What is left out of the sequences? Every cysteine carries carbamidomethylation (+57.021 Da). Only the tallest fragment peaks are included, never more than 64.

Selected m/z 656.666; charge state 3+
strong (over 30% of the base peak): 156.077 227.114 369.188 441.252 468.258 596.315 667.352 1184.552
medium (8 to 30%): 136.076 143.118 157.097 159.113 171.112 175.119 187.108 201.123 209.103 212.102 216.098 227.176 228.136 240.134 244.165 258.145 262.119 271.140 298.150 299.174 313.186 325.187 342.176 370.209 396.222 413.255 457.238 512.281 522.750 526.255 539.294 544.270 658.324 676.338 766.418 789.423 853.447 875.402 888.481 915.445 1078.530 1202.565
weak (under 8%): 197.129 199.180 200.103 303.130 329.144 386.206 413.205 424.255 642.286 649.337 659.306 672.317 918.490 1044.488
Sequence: GVTNSAEKQEASVAGAVAAAH (99%)
PTMs: none
Elemental formula: C81H134N26O31
Calculated mass: 1966.9708 Da
Intensity explained: 66%
Backbone bonds with an ion: 15 of 20
Protein match: Fructose-bisphosphate aldolase (BJF96_g46, A0A2J8D910)
Protein positions: 74-94
Measured neutral mass: 1966.976 Da
Residues whose order the peaks leave open: G1-V2, N4-E7, K8-Q9
Annotation: 143.118 VA-CO internal, 156.077 y1, 157.097 b2, 159.113 SV-CO internal, 171.112 VA internal, 187.108 SV internal, 200.103 AGA internal, 201.123 VT internal, 209.103 y2-H2O, 216.098 TN internal, 227.114 y2, 228.136 VAG internal, 240.134 b3-H2O, 258.145 b3, 298.150 y3, 299.174 VAGA internal, 303.130 TNS internal, 313.186 AVAA internal, 329.144 QEA internal, 369.188 y4, 386.206 EKQ internal, 457.238 AEKQ internal, 468.258 y5, 522.750 b10++, 539.294 y6, 596.315 y7, 659.306 b7, 667.352 y8, 766.418 y9, 853.447 y10, 915.445 b9, 1044.488 b10, 1184.552 b12-H2O, 1202.565 b12

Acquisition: Organism: Verticillium dahliae JR2. Proteolytic enzyme: trypsin. Spectra from Q Exactive HF. Fragment peaks have been charge-reduced to 1+ wherever their charge could be determined.